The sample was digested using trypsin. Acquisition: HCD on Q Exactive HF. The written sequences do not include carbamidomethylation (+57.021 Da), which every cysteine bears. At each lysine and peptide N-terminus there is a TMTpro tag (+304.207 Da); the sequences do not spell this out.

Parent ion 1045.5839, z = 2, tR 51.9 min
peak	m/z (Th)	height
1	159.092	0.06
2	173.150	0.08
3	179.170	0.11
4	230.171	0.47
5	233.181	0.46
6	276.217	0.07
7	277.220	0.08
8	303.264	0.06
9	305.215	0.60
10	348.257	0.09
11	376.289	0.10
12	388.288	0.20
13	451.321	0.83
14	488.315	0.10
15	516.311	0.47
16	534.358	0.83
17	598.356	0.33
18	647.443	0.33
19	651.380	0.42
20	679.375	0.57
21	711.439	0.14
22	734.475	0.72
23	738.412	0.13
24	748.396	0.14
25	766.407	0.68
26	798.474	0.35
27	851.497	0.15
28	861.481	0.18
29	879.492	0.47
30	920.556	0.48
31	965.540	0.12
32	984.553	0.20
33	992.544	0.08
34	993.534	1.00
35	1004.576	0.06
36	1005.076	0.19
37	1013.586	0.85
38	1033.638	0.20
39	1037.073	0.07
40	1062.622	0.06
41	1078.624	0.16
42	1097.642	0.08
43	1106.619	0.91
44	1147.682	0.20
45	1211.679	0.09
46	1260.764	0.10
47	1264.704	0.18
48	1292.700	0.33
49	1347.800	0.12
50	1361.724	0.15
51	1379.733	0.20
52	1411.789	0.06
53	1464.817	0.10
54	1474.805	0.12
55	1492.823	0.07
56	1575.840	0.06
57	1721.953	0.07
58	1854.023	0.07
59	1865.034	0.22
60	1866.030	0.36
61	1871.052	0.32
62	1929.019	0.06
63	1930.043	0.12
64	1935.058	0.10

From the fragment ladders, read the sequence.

The neutral mass calculated from the precursor m/z 1045.5839 and charge 2+ is 2089.153 Da.

Reading from the C-terminal end, the y series starts at water plus a proton (19.018):
y1 451.321: +432.303 = K(+304.21)
y2 598.356: +147.035 = M(+15.99)
y3 711.439: +113.083 = L/I
y4 798.474: +87.035 = S
y5 984.553: +186.079 = W
y6 1097.642: +113.089 = L/I
y7 1211.679: +114.037 = N
y9 1411.789: +200.110 = perhaps L/I + S, or T + V (order unknown)
Step from the final y ion to the whole peptide (MH+): 678.37 = a gap (residues unknown)

Starting from a proton (1.007), the b series reads from the N-terminus:
b2 516.311: +515.304 = perhaps N + P, after taking off the terminal +304.21 (order unknown)
b3 679.375: +163.064 = Y
b4 766.407: +87.032 = S
b5 879.492: +113.085 = L/I
b6 993.534: +114.042 = N
b7 1106.619: +113.085 = L/I
b8 1292.700: +186.081 = W
b9 1379.733: +87.033 = S
b10 1492.823: +113.090 = L/I
Taking water and the last b ion from MH+ leaves 579.33 = perhaps K(+304.21) + M(+15.99) (order unknown)

From these steps alone: (515.304 Da)YSLNLWSLM[Oxidation]K. L stands for leucine or isoleucine, which have the same mass.

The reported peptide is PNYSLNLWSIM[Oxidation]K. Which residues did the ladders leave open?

[TMTpro]-PN accounts for the 515.304 gap (calc. 515.303).
The whole peptide comes to 2089.153 Da, against 2089.153 measured.

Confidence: 99%
Peak annotations: b6 at 993.53 | b7 at 1106.62 | prec-CH4SO^2 at 1013.59 | y1 at 451.32 | y2-CH4SO at 534.36 | y4-CH4SO at 734.48 | b4 at 766.41 | whole tag at 305.22 | b3 at 679.38 | y5-CH4SO at 920.56 | b2 at 516.31 | b5 at 879.49 | a3 at 651.38 | y4 at 798.47 | y3-CH4SO at 647.44 | y2 at 598.36 | b8 at 1292.70 | b9 at 1379.73 | y7-CH4SO at 1147.68 | y5 at 984.55 | y6-CH4SO at 1033.64 | a8 at 1264.70 | b5-H2O at 861.48 | a7 at 1078.62 | a5 at 851.50 | b9-H2O at 1361.72 | b4-H2O at 748.40 | y3 at 711.44 | a4 at 738.41 | b10-H2O at 1474.81 | y9-CH4SO at 1347.80 | a6 at 965.54 | a2 at 488.32 | y8-CH4SO at 1260.76 | a10 at 1464.82 | y7 at 1211.68 | y6 at 1097.64 | prec-NH3^2 at 1037.07 | b10 at 1492.82 | immonium W at 159.09 | y9 at 1411.79